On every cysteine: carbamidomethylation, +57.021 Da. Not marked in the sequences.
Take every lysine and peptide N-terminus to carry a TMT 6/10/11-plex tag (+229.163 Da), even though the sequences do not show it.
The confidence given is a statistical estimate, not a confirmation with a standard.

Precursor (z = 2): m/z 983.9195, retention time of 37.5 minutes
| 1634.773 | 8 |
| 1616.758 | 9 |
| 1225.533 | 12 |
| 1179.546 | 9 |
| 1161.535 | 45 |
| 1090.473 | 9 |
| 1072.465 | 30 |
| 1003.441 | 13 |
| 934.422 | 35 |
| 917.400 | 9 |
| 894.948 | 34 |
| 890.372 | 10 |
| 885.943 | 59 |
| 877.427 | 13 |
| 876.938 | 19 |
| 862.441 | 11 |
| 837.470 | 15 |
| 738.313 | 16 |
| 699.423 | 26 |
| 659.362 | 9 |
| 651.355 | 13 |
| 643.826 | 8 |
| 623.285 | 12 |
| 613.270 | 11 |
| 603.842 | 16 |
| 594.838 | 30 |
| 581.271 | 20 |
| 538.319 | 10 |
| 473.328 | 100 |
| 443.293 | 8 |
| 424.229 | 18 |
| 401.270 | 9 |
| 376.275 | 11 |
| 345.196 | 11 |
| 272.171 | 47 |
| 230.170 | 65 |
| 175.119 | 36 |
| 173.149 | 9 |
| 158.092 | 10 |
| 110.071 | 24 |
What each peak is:
ion	m/z
y1	376.275
y2	473.328
y4	699.423
b2	443.293
b4	659.362
b6	934.422
b6-NH3	917.400
b7-H3PO4	1003.441
whole tag	230.170
Peptide candidates:
1. GRSECDS[Phospho]S[Phospho]PEPK (confidence 0.99)
Molecular formula: C68[13C]8H127N19[15N]2O33P2S
Error: -3.3 ppm
Explained intensity: 32%
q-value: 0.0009
Protein's organism: Homo sapiens
Measured neutral mass: 1965.824 Da

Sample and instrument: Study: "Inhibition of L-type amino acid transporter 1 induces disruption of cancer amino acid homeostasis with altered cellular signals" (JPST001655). The sample derives from Homo sapiens. The sample: material: biliary tract cancer cells; strain: KKU-100; time: 15 min; extract: Fe(III)-IMAC phosphopeptide enrichment. Proteolytic enzyme: trypsin. The data come from Q Exactive.